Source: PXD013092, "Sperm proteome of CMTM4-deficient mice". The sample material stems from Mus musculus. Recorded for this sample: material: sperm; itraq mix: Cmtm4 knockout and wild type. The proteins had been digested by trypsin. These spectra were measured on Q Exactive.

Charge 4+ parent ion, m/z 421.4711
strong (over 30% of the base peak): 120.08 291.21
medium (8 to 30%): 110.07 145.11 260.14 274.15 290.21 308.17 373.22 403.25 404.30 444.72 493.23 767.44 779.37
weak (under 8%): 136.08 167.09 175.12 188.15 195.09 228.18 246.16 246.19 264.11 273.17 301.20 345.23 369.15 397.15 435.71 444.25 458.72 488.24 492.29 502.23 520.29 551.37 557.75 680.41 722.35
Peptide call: (itraq4)-DLFSDGHSEFLK(itraq4) (prob. 0.99)
Formula: C71[13C]6H115N17[15N]2O23
Monoisotopic mass: 1681.8555 Da
Error: -0.1 ppm
Cleavages seen: 10 of 11
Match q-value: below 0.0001
Protein match: Protein disulfide-isomerase A3 (Pdia3, P27773)
Measured neutral mass: 1681.855 Da
Fragment annotation: imm. H = 110.07, imm. F = 120.08, tag ion = 145.11, int(GH-CO) = 167.09, int(GH) = 195.09, b_1 = 260.14, y_1 = 291.21, a_2 = 345.23, b_2 = 373.22, int(SDGH) = 397.15, y_2 = 404.30, b_7++ = 458.72, a_3 = 492.29, b_8-H2O++ = 493.23, b_8++ = 502.23, b_3 = 520.29, y_3 = 551.37, b_9-H2O++ = 557.75, y_4 = 680.41, b_5 = 722.35, y_5 = 767.44, b_6 = 779.37